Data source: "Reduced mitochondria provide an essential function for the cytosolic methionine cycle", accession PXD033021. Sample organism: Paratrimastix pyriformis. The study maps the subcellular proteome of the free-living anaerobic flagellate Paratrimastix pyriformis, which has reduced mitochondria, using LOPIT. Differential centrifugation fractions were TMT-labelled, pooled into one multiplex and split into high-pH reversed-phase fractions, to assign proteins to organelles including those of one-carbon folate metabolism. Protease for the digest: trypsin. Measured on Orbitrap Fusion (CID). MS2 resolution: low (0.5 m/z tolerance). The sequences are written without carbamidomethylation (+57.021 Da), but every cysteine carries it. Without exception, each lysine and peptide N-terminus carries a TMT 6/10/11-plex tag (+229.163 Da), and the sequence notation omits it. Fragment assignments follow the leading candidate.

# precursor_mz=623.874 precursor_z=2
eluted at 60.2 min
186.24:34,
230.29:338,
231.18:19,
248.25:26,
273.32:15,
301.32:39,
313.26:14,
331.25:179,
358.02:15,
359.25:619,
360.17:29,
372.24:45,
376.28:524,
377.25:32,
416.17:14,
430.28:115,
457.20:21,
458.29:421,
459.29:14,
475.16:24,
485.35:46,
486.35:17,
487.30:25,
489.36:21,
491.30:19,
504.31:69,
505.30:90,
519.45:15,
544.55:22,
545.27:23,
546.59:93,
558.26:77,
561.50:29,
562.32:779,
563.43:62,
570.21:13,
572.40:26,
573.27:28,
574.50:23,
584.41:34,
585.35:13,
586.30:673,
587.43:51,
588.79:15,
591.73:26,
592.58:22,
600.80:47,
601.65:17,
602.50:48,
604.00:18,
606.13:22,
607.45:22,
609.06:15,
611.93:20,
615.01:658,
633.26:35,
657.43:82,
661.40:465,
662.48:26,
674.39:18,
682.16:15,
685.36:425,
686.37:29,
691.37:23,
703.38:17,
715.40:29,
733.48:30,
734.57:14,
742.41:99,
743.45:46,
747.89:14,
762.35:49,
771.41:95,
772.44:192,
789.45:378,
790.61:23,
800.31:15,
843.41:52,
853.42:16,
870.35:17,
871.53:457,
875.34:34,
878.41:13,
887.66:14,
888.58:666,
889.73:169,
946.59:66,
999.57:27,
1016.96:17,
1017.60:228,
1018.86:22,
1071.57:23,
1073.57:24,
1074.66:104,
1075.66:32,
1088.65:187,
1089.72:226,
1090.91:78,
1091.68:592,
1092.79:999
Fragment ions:
y_1 376.28
y_3 562.32
y_4 633.26
y_5 762.35
y_7 946.59
b_1 301.32
b_2 372.24
b_3 485.35
b_5 685.36
b_7 871.53
y_3-NH3 545.27
a_3 457.20
a_5 657.43
precursor-H2O 2+ 615.01
y_1 13C 377.25
b_3 13C 486.35
y_3 13C 563.43
b_5 13C 686.37
ID: AAIEAADK (very likely, 90%); else EVQVGEK (long shot, 5%)
Chemical formula: C49[13C]8H97N11[15N]2O17 | Theoretical neutral mass: 1245.7334 Da | Explained intensity: 28% | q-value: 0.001 | From protein: CCDC77 protein (PAPYR_1818, A0ABQ8UTF5)